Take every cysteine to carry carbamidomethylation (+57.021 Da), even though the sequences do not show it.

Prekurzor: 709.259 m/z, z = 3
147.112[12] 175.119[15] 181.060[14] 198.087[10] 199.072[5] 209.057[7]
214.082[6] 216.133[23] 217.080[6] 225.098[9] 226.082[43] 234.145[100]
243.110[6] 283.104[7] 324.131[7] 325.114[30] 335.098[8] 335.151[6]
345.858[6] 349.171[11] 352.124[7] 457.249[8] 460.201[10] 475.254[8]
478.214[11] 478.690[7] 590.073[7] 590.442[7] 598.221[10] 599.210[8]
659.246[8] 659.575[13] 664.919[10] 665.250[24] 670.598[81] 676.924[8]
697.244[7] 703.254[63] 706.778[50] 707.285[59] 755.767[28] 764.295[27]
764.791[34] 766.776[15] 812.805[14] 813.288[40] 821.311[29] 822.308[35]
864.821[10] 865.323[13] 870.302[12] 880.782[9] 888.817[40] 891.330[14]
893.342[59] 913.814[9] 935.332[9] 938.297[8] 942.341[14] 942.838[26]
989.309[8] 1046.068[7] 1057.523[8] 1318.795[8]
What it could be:
* QNGSNDSDRYS[Phospho]DNDEDSK (weak, 60%)
* QNGSNDS[Phospho]DRYSDNDEDSK (very weak, 35%)
The peaks do not settle the modification site.
Organism: Mus musculus; Neutral mass: 2124.755 Da
What each peak is, assuming the first:
147.112,y1
216.133,y2-H2O
225.098,b2-H2O
226.082,b2-NH3
234.145,y2
243.110,b2
283.104,b3-NH3
349.171,y3
460.201,y4-H2O
478.214,y4
478.690,b9-H2O++
598.221,b6-H2O
599.210,b6-NH3
703.254,b7
706.778,y12-H3PO4++
707.285,y6
755.767,y12++
764.295,y13-H3PO4++
764.791,y13-H3PO4++ isotope
813.288,y13++
821.311,y14-H3PO4++
822.308,y7
864.821,y15-H3PO4++
865.323,y15-H3PO4++ isotope
870.302,y14++
880.782,b15-NH3++
891.330,y8-H3PO4
893.342,y16-H3PO4++
913.814,y15++
938.297,b16-NH3++
942.341,y16++
942.838,y16++ isotope
989.309,y8

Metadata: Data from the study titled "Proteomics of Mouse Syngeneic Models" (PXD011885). The sample was obtained from Mus musculus. Ten commonly used mouse syngeneic tumor models were characterised by proteomics, alongside genomics and transcriptomics, to compare them with human tumors for immuno-oncology model selection. Cells grown in vitro and tumors grown in immunocompetent strain-matched mice were split into membrane-enriched and soluble fractions. These runs are membrane fractions, one per model. Sample details: strain: EMT6; tumor type: breast cancer; extract: membrane-enriched fraction. The digestion used trypsin. Fragment spectra were generated by HCD and measured on Q Exactive.